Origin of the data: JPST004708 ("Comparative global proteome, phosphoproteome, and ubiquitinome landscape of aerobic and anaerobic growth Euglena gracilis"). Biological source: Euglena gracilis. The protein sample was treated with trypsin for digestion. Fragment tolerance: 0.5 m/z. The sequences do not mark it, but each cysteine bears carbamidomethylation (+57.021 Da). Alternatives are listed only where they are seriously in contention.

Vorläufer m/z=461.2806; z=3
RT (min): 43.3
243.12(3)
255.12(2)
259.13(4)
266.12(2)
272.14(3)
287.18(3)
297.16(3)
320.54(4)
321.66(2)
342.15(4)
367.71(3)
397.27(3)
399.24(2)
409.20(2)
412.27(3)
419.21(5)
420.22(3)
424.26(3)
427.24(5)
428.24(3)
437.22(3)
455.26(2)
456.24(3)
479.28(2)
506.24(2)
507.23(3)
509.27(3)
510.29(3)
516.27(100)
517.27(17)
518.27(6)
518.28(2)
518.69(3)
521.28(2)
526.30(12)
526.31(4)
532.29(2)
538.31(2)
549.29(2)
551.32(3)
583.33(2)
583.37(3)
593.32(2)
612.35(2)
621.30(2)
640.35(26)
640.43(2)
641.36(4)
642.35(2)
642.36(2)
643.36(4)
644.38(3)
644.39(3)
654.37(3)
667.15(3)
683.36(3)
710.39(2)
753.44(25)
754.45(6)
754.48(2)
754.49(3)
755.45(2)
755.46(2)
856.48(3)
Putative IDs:
#1 K[+114.0429]LAVNLIPFPR	99%
Elemental formula: C65H108N18O15 | Calculated monoisotopic mass: 1380.8242 Da | Error: -3.0 ppm | Neutral mass: 1380.820 Da
Annotation: {"y2": 272.14, "a3": 399.24, "b3-H2O": 409.20, "y3": 419.21, "b3": 427.24, "y4": 516.27, "y4 isotope": 517.27, "b4": 526.30, "b5": 640.35, "b6": 753.44, "b6 isotope": 754.45, "y7": 856.48}